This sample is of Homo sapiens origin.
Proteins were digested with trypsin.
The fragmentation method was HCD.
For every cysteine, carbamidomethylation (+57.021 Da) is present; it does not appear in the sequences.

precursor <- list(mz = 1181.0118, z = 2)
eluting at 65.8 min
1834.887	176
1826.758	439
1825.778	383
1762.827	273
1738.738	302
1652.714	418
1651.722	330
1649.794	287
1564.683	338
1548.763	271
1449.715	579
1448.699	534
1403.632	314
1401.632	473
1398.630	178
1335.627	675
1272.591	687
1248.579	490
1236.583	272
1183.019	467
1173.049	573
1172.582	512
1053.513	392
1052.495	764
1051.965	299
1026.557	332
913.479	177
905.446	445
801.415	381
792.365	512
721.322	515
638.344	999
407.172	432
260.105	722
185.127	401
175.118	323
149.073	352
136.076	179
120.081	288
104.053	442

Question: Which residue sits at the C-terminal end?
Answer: R, that is, arginine.

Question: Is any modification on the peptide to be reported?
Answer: No, nothing to report.

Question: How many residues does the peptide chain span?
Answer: The peptide is 19 residues long.

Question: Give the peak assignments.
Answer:
* 175.118 = y1
* 721.322 = y5
* 792.365 = y6
* 905.446 = y7
* 1052.495 = y8
* 1272.591 = y10
* 1401.632 = y11
* 1564.683 = y12
* 1651.722 = y13
* 1738.738 = y14
* 1825.778 = y15
* 260.105 = b2
* 407.172 = b3
* 104.053 = imm. M
* 120.081 = imm. F
* 136.076 = imm. Y
* 1652.714 = y13 isotope

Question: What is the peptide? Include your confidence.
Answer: MQFESSSYEGYFLACEKER
Confidence in the match: 99%

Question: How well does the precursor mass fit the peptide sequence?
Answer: The mass error is 0.0 ppm, as the calculated m/z is 1181.0117.

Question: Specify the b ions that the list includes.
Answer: b2 and b3.

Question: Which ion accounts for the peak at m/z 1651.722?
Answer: The annotation at m/z 1651.722 is y13, which stands for the last 13 residues (SYEGYFLACEKER), charge 1+.

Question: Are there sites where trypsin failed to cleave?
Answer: Cleavage did not occur after K17; the total is 1.